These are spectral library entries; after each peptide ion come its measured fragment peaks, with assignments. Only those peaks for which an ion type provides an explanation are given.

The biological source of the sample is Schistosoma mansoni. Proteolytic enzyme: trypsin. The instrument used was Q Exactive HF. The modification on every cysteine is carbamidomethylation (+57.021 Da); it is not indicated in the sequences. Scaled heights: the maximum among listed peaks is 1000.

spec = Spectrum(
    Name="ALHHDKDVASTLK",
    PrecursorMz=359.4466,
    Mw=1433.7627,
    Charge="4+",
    data={110.072: (707, "immonium H"), 129.102: (1000, "y1-H2O"), 130.086: (522, "y1-NH3"), 147.113: (628, "y1"), 157.133: (424, "a2"), 185.128: (65, "b2"), 260.196: (264, "y2"), 304.177: (66, "b3-H2O"), 322.187: (152, "b3"), 361.244: (84, "y3"), 448.276: (249, "y4"), 519.311: (62, "y5")}
)
Reliability: almost certain, 99%